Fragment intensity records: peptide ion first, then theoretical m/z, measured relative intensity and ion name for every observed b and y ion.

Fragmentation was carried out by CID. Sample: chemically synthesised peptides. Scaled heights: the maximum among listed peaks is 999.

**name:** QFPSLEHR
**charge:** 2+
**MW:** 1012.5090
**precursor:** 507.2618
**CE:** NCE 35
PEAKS
276.134; 200 [b2]
312.178; 100 [y2]
369.698; 300 [y6++]
443.233; 699 [y7++]
738.389; 999 [y6]

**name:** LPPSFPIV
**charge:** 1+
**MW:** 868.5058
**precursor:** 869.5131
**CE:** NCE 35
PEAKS
328.223; 80 [y3]
395.229; 20 [b4]
475.292; 90 [y4]
542.297; 999 [b5]
639.350; 50 [b6]
659.376; 230 [y6]
752.434; 539 [b7]
756.429; 390 [y7]

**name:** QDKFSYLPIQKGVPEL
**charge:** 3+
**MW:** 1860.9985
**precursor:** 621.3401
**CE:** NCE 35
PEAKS
358.197; 270 [y3]
442.266; 70 [y8++]
490.792; 240 [y9++]
514.287; 20 [y5]
519.256; 10 [b4]
547.334; 70 [y10++]
606.288; 20 [b5]
610.819; 10 [b10++]
642.382; 10 [y6]
674.867; 30 [b11++]
703.377; 10 [b12++]
752.912; 999 [b13++]
769.352; 20 [b6]
770.441; 40 [y7]
801.438; 30 [b14++]
865.959; 100 [b15++]
867.477; 20 [y15++]
882.436; 80 [b7]
883.525; 60 [y8]
980.578; 70 [y9]
1092.572; 10 [b9]

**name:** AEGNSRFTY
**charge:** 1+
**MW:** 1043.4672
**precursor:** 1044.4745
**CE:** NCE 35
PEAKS
586.298; 20 [y4]
615.284; 140 [b6]
673.330; 40 [y5]
762.353; 40 [b7]
787.373; 10 [y6]
844.395; 999 [y7]
863.401; 80 [b8]

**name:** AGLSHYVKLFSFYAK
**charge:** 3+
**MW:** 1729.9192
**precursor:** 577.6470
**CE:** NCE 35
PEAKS
218.150; 20 [y2]
233.624; 50 [b5++]
242.150; 30 [b3]
329.182; 40 [b4]
364.690; 30 [b7++]
381.213; 40 [y3]
428.737; 100 [b8++]
438.237; 100 [y7++]
466.241; 60 [b5]
485.279; 290 [b9++]
502.284; 190 [y8++]
528.282; 80 [y4]
551.818; 40 [y9++]
558.814; 260 [b10++]
602.330; 40 [b11++]
615.314; 430 [y5]
629.304; 100 [b6]
633.350; 240 [y10++]
675.864; 50 [b12++]
701.880; 490 [y11++]
728.373; 490 [b7]
745.396; 999 [y12++]
757.396; 80 [b13++]
762.382; 629 [y6]
792.914; 140 [b14++]
801.938; 440 [y13++]
830.448; 290 [y14++]
856.468; 170 [b8]
875.466; 370 [y7]
969.552; 20 [b9]
1003.561; 40 [y8]
1102.630; 20 [y9]
1116.620; 10 [b10]
1265.693; 10 [y10]

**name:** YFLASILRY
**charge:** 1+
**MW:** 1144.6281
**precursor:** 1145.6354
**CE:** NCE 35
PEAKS
424.223; 40 [b3]
451.266; 10 [y3]
495.260; 20 [b4]
564.350; 50 [y4]
582.292; 20 [b5]
651.382; 20 [y5]
695.376; 20 [b6]
722.420; 20 [y6]
808.460; 20 [b7]
835.504; 20 [y7]
964.561; 290 [b8]
982.572; 999 [y8]

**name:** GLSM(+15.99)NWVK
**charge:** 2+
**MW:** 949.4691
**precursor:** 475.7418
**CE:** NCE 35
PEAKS
147.113; 110 [y1]
171.113; 170 [b2]
246.181; 150 [y2]
258.145; 50 [b3]
347.173; 20 [y5++]
390.689; 879 [y6++]
405.180; 30 [b4]
432.261; 50 [y3]
447.231; 769 [y7++]
519.223; 20 [b5]
546.303; 90 [y4]
693.339; 100 [y5]
705.302; 90 [b6]
780.371; 999 [y6]
804.371; 340 [b7]